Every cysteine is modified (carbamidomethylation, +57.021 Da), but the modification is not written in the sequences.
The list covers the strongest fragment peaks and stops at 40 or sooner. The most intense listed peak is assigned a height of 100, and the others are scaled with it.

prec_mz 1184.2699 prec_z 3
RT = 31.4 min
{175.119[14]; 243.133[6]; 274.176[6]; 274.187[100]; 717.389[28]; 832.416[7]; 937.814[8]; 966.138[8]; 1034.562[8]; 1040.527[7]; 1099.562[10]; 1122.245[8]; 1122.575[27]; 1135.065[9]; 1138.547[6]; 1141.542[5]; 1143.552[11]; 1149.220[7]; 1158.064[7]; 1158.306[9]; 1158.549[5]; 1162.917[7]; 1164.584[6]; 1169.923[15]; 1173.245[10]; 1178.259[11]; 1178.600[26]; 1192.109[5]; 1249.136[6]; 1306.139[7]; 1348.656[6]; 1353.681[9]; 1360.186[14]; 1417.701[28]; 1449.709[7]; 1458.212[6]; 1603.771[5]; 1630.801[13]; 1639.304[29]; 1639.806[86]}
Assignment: ADNVVLENGGRLDVLTGHTATNTRVDDGGTLDVR, 60%
Annotation:
175.119 y1
243.133 internal LE
274.187 y2
717.389 y7
832.416 y8
1099.562 y21^2
1122.245 y32^3
1122.575 y32^3 isotope
1178.259 precursor-18^3
1178.600 precursor-17^3
1353.681 b13
1360.186 b26^2
1417.701 y13
1630.801 b32-17^2
1639.304 b32^2
1639.806 b32^2 isotope

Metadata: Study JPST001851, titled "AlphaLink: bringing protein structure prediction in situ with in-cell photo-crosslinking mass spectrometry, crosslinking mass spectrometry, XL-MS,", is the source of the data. Sample source (organism): Escherichia coli. Conditions of this sample: run type: fraction series; strain: K12; material: cells; treatment: photo-leucine labelling and in-cell UV crosslinking; dose: 0.75 mM photo-leucine; time: 22 h growth; medium: M9 minimal medium with 0.2% glucose; extract: membrane fraction, crosslinked peptides enriched by SCX and SEC; fraction: SCX20_SEC6. The sample was digested using trypsin. Instrument used: Orbitrap Fusion Lumos.